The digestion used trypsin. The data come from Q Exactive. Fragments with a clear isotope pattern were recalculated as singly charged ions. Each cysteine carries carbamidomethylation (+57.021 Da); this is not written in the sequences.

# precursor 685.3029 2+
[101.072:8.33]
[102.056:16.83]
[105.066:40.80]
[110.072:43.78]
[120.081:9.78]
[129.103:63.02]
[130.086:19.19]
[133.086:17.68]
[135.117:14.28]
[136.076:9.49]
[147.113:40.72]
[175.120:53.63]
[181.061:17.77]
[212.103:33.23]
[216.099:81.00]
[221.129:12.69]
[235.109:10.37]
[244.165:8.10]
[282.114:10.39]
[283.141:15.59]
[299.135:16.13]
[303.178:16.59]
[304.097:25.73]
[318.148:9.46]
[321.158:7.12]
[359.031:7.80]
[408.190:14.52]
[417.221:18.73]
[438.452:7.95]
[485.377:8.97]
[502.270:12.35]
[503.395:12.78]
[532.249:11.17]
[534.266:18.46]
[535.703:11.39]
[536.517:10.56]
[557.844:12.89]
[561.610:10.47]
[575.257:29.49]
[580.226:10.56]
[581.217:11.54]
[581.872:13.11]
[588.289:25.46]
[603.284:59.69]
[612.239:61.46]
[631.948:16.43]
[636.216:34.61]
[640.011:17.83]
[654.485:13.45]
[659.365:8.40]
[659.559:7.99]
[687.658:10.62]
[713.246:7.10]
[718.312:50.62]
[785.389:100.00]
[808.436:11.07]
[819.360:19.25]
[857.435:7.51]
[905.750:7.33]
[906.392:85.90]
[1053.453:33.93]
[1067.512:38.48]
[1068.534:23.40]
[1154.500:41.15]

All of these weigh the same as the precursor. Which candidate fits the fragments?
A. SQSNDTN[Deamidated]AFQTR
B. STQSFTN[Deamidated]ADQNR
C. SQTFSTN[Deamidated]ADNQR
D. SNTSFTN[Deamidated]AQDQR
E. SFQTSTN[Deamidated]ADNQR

C, peptide SQTFSTN[Deamidated]ADNQR. Per candidate, the matched b and y ions number 3 for A, 7 for B, 11 for C, 2 for D and 9 for E.

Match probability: 99%
Marked peaks: Q immonium at 101.072 | F immonium at 120.081 | y1 at 175.120 | b2 at 216.099 | b3-H2O at 299.135 | y2 at 303.178 | y3 at 417.221 | y4 at 532.249 | y5 at 603.284 | y6 at 718.312 | y7 at 819.360 | y8 at 906.392 | y9 at 1053.453 | y10 at 1154.500